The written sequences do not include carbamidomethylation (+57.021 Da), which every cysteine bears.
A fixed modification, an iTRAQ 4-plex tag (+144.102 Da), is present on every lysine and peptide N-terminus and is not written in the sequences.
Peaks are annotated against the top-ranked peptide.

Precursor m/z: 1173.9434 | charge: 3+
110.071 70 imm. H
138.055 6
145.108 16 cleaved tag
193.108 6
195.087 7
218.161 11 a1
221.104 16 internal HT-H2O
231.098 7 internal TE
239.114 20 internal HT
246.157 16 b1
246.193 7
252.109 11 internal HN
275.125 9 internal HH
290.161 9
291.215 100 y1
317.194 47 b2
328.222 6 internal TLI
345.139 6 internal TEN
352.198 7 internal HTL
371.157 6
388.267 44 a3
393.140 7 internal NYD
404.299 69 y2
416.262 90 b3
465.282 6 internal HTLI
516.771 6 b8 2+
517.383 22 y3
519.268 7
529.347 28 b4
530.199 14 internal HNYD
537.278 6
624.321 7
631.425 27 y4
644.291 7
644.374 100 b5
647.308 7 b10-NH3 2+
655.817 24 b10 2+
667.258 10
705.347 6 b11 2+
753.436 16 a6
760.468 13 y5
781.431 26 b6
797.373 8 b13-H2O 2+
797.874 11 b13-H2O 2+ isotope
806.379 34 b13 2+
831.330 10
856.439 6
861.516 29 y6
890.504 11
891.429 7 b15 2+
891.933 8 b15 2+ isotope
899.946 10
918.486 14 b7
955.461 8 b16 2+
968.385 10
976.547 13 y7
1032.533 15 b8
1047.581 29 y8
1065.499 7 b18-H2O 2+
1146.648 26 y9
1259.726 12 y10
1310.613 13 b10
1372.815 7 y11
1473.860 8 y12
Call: TAVIDHHNYDVSDLGQHTLIVADTENLLK (0.99)
Formula: C149[13C]6H247N41[15N]2O50
Error: -4.7 ppm
Intensity explained: 90%
Taxon: Mus musculus
Measured neutral mass: 3518.808 Da
Stretches of unproven order: Y9-D10, S12-D13, L14-G15

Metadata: The biological source of the sample is Mus musculus. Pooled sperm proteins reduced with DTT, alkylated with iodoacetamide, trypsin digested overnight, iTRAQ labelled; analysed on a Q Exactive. The proteins had been digested by trypsin. The instrument was Q Exactive.